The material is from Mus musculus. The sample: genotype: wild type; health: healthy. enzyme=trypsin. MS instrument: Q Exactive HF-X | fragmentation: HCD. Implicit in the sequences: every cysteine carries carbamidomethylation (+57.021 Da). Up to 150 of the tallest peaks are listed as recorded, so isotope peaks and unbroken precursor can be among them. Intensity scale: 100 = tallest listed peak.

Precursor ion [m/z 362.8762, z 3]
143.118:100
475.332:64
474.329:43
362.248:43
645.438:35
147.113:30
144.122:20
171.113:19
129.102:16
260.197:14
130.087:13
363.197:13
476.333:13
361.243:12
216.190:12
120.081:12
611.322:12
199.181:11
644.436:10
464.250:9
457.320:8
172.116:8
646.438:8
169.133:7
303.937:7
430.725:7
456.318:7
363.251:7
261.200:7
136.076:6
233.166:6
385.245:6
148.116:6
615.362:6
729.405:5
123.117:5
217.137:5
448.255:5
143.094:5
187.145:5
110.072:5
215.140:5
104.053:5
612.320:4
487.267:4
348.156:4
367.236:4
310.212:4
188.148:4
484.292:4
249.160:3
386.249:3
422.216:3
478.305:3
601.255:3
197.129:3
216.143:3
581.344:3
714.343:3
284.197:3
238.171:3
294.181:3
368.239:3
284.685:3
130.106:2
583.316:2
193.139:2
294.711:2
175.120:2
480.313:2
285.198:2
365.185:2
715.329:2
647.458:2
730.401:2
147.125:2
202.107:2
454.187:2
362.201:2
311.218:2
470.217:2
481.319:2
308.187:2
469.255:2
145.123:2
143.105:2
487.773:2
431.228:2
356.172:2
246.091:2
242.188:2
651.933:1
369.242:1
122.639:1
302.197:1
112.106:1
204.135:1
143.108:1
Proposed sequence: LLMNHAFIK [confident]
PTMs: none
Precursor mass error: +1.1 ppm
Backbone bonds with an ion: 8 of 8
Protein's organism: Mus musculus
Measured neutral mass: 1085.607 Da
Explained peaks:
| m/z | ion |
|---|---|
| 104.053 | immonium M |
| 110.072 | immonium H |
| 120.081 | immonium F |
| 129.102 | y(1)-H2O |
| 130.087 | y(1)-NH3 |
| 130.106 | y(1)-H2O 13C |
| 147.113 | y(1) |
| 148.116 | y(1) 13C |
| 199.181 | a(2) |
| 204.135 | y(3)++ |
| 242.188 | y(2)-H2O |
| 260.197 | y(2) |
| 308.187 | y(5)++ |
| 422.216 | y(7)-NH3++ |
| 430.725 | y(7)++ |
| 431.228 | y(7)++ 13C |
| 478.305 | y(4) |
| 487.267 | y(8)++ |
| 487.773 | y(8)++ 13C |
| 615.362 | y(5) |
| 729.405 | y(6) |